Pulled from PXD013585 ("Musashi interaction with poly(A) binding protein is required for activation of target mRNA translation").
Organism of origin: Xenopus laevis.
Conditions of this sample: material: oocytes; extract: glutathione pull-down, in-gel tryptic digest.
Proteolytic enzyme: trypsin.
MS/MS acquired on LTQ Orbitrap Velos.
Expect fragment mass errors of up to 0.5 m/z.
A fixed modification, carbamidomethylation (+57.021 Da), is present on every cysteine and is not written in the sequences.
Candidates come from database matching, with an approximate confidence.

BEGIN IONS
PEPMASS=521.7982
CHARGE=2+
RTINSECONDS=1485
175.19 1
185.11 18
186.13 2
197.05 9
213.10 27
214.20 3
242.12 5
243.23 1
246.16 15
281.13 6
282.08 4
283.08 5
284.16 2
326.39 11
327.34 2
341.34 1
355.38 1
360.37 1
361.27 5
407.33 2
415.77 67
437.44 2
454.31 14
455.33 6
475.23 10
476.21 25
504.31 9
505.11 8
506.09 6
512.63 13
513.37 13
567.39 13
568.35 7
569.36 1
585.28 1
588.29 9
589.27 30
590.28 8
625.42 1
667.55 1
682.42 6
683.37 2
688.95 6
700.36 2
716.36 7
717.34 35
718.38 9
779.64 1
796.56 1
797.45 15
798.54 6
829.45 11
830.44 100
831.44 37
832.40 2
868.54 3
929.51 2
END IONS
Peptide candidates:
1. VILEIDNAR (prob. 0.90)
Modified residues: none
Theoretical neutral mass: 1041.5819 Da
Mass error: -0.0 ppm
Cleavages seen: 6 of 8
Measured neutral mass: 1041.582 Da
Fragment matches: 830.44 is y7; 415.77 is y7²⁺; 831.44 is y7 isotope; 717.34 is y6; 213.10 is b2; 185.11 is a2; 246.16 is y2; 797.45 is b7; 512.63 is parent-H2O²⁺; 326.39 is b3; 475.23 is y4; 718.38 is y6 isotope; 588.29 is y5; 568.35 is b5; 798.54 is b7 isotope; 455.33 is b4; 868.54 is b8; 700.36 is y6-NH3; 569.36 is b5 isotope